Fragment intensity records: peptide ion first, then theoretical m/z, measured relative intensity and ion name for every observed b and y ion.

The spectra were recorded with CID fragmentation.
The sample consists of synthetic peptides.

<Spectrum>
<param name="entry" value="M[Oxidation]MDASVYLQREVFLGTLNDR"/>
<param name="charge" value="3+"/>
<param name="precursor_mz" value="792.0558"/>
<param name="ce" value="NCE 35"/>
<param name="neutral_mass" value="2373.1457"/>
<x>675.34 955.51 862.46 935.49 911.99 991.03 850.41 720.34 670.80 780.93 724.39 618.32 660.36 465.15 517.27 394.11 1034.56 651.25 606.28 279.08 878.92 404.19 1055.45 552.18 929.45 1163.61 1439.67 468.25 927.40 1211.55 814.31 1043.01 1100.52 290.15 1340.60 1586.73 1699.82 788.43 338.17 1560.85 1319.71 259.14 793.87</x>
<I>999 859 799 721 443 427 385 350 334 326 246 192 178 139 135 117 104 103 76 74 70 61 58 57 55 46 38 38 33 32 31 30 27 21 21 18 10 9 9 3 2 2 1</I>
<assignment>"y6" "y16(2+)" "y14(2+)" "y8" "y15(2+)" "y17(2+)" "b14(2+)" "b12(2+)" "b11(2+)" "y13(2+)" "y12(2+)" "y5" "y11(2+)" "b4" "y4" "b3" "y9" "b6" "b10(2+)" "b2" "b15(2+)" "y3" "b9" "b5" "b16(2+)" "y10" "b12" "y8(2+)" "b8" "b10" "b7" "b18(2+)" "b19(2+)" "y2" "b11" "b13" "b14" "y7" "y6(2+)" "y13" "y11" "y4(2+)" "b13(2+)"</assignment>
</Spectrum>

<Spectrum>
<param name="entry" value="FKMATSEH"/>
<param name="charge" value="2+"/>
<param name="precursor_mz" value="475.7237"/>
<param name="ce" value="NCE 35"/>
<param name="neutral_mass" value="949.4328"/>
<x>675.28 276.17 544.24 407.21 402.19 795.37 156.08 372.15 579.30 285.12 803.37 666.33 398.19 338.14 478.25</x>
<I>999 362 233 117 112 83 62 50 22 13 10 8 1 1 1</I>
<assignment>"y6" "b2" "y5" "b3" "y7(2+)" "b7" "y1" "y3" "b5" "y2" "y7" "b6" "b7(2+)" "y6(2+)" "b4"</assignment>
</Spectrum>

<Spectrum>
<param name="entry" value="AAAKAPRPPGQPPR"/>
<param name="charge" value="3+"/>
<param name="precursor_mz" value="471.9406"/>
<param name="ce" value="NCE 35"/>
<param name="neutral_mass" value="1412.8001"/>
<x>536.80 501.29 600.85 636.37 413.25 748.41 342.21 452.76 374.71 333.71 620.35 523.30 143.08 214.12 671.89 651.36 369.22 459.27 326.18 571.83 554.30 272.17 666.40 497.28 430.76 175.12 185.12 510.30 249.15 382.23 763.46 277.66 1045.59 917.53 904.51 1001.56 860.51 207.13</x>
<I>999 761 414 410 138 81 66 64 51 49 36 31 30 28 26 24 23 19 17 15 10 10 9 8 8 6 6 5 5 4 3 2 2 2 1 1 1 1</I>
<assignment>"y10(2+)" "y9(2+)" "y11(2+)" "y12(2+)" "b5" "y7" "b4" "y8(2+)" "y7(2+)" "b7(2+)" "b13(2+)" "b11(2+)" "b2" "b3" "y13(2+)" "y6" "y3" "b10(2+)" "y6(2+)" "b12(2+)" "y5" "y2" "b7" "y4" "b9(2+)" "y1" "y3(2+)" "b6" "y4(2+)" "b8(2+)" "b8" "y5(2+)" "b11" "b10" "y8" "y9" "b9" "b5(2+)"</assignment>
</Spectrum>

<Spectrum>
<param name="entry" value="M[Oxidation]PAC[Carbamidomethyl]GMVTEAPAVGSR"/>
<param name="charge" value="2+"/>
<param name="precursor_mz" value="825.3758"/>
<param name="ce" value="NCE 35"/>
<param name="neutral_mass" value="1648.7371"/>
<x>887.46 586.33 657.37 986.53 1174.59 1334.62 763.29 786.41 1064.42 993.38 319.17 664.23 1331.58 1117.57 1405.66 864.34 703.33 476.16 418.24 316.13 751.86 667.81 1232.51 533.18 489.28 245.10 1475.63 1388.60 1502.71 262.15 1161.47 559.29</x>
<I>999 894 594 519 430 393 340 335 306 177 170 138 135 110 77 75 74 72 61 61 54 47 36 36 30 28 17 15 15 9 9 4</I>
<assignment>"y9" "y6" "y7" "y10" "y12" "y13" "b7" "y8" "b10" "b9" "y3" "b6" "b13" "y11" "y14" "b8" "y14(2+)" "b4" "y4" "b3" "y15(2+)" "y13(2+)" "b12" "b5" "y5" "b2" "b15" "b14" "y15" "y2" "b11" "y11(2+)"</assignment>
</Spectrum>

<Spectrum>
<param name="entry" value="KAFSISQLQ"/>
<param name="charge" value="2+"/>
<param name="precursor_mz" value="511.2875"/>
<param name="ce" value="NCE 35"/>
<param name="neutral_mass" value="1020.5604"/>
<x>547.32 875.50 475.25 762.41 260.16 675.37 347.21 634.36 147.08 438.25 588.34 434.24 388.22 822.44 893.47 200.14 381.71 274.17</x>
<I>999 862 848 337 247 152 107 96 72 72 69 62 52 52 21 15 9 1</I>
<assignment>"b5" "b8" "y4" "b7" "y2" "y6" "b3" "b6" "y1" "b8(2+)" "y5" "b4" "y3" "y7" "y8" "b2" "b7(2+)" "b5(2+)"</assignment>
</Spectrum>

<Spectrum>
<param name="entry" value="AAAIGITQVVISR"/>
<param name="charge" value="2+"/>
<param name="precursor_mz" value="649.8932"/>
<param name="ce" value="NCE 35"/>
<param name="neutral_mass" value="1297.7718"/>
<x>972.58 802.48 375.24 924.55 1037.64 474.30 825.48 497.31 262.15 701.43 915.56 573.37 578.86 543.34 384.22 327.20 598.36 726.41 214.12 1124.67 1085.67 614.37 458.28 1156.70 351.22</x>
<I>999 819 750 679 444 372 321 321 293 266 258 251 247 241 179 154 148 145 112 93 71 36 31 13 6</I>
<assignment>"y9" "y7" "y3" "b10" "b11" "y4" "b9" "b6" "y2" "y6" "y8" "y5" "y11(2+)" "y10(2+)" "b5" "b4" "b7" "b8" "b3" "b12" "y10" "y12(2+)" "y8(2+)" "y11" "y6(2+)"</assignment>
</Spectrum>